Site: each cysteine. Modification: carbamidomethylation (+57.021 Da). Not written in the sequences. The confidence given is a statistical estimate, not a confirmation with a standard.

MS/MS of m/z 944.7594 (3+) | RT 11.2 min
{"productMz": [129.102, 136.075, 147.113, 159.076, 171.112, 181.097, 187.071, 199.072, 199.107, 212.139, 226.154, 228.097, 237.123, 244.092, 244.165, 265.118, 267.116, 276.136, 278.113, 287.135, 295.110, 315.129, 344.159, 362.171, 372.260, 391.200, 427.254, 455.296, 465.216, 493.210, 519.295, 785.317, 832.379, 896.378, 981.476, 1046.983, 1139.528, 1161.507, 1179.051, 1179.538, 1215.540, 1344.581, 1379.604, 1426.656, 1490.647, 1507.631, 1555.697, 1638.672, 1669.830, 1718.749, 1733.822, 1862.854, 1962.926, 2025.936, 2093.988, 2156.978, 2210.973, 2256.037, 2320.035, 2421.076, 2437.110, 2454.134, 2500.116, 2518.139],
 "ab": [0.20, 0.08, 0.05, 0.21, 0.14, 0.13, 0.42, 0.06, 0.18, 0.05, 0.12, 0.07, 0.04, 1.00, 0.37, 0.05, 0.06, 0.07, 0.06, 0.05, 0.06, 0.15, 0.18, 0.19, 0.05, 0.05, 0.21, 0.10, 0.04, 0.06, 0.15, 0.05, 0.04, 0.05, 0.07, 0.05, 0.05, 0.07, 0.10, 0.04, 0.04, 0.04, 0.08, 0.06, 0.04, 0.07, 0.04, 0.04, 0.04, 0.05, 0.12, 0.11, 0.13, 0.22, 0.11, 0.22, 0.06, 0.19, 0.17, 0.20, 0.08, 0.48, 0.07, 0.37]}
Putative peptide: DAGAPTYMYEFQYRPSFSSDM[+15.9949]KPK (99%)
PTMs: oxidation on M21; Precursor mass error: -0.3 ppm; Matched intensity: 78%; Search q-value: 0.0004; Observed mass: 2831.256 Da
Fragment assignments: 147.113 [y1], 244.165 [y2], 372.260 [y3], 519.295 [y4], 1139.528 [y10], 1733.822 [y14], 1862.854 [y15], 2025.936 [y16], 2156.978 [y17], 2320.035 [y18], 2421.076 [y19], 2518.139 [y20], 187.071 [b2], 244.092 [b3], 315.129 [b4], 129.102 [y1-H2O], 226.154 [y2-H2O], 455.296 [y4-CH4SO], 1669.830 [y14-CH4SO], 2256.037 [y18-CH4SO], 2454.134 [y20-CH4SO], 2500.116 [y20-H2O], 159.076 [a2], 287.135 [a4], 171.112 [internal PT-CO], 181.097 [internal PT-H2O], 199.107 [internal PT], 237.123 [internal TY-CO], 265.118 [internal TY], 267.116 [internal YM-CO], 276.136 [internal FQ], 295.110 [internal YM], 344.159 [internal PTY-H2O], 362.171 [internal PTY], 493.210 [internal PTYM], 785.317 [internal PTYMYE], 136.075 [imm. Y]

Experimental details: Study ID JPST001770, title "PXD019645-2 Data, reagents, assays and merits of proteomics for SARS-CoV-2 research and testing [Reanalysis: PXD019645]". Enzyme used for proteolysis: trypsin. Instrument | Orbitrap Fusion Lumos.